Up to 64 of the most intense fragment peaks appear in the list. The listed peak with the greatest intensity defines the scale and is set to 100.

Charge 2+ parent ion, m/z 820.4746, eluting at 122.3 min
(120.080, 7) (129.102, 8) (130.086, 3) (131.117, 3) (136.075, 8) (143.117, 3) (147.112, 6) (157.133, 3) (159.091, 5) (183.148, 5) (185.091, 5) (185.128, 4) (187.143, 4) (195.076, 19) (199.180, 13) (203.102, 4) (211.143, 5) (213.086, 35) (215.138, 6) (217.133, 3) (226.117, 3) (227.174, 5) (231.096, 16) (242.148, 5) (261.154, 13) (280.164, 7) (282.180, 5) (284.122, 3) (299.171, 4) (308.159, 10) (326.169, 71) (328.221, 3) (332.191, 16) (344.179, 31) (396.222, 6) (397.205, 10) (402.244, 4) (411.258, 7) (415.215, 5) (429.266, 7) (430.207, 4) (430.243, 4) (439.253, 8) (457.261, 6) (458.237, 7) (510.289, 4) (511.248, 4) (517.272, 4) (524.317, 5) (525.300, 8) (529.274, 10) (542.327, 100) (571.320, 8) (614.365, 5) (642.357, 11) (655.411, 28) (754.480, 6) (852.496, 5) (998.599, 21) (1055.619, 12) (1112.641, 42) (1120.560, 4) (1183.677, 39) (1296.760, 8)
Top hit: ETLIAGGPFVLPLANK [near certain, 99%]
Mods: none; Chemical formula: C77H126N18O21; Error: +0.1 ppm; Matched intensity: 77%; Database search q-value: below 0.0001; Stretches of unproven order: E1-T2, P8-F9, P12-L13
Fragment annotation:
mz,ion
120.080,F immonium
129.102,y1-H2O+
130.086,y1-NH3+
147.112,y1+
157.133,int. IA-CO
183.148,int. LP-CO
185.128,int. IA
187.143,int. TL-CO
199.180,int. LI-CO
203.102,a2+
211.143,int. LP
213.086,b2-H2O+
215.138,int. TL
227.174,int. LI
231.096,b2+
242.148,int. IAG
261.154,y2+
282.180,int. PLA
299.171,int. LAN
326.169,b3-H2O+
328.221,int. TLI
332.191,y3+
344.179,b3+
396.222,int. PLAN
429.266,a4+
439.253,b4-H2O+
457.261,b4+
510.289,b5-H2O+
525.300,y5-NH3+
542.327,y5+
655.411,y6+
754.480,y7+
998.599,y9+
1055.619,y10+
1112.641,y11+
1183.677,y12+
1296.760,y13+

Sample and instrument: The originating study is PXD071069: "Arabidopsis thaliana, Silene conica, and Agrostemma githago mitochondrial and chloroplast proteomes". Conditions of this sample: organism: Arabidopsis thaliana; strain: Col-0; material: purified chloroplasts from rosette leaves; time: about 9 weeks after sowing; medium: potting mix, short day (10 h light); extract: PreOmics iST lysis, S-trap tryptic digest. The proteins had been digested by trypsin. Fragmentation: HCD; instrument: Q Exactive HF.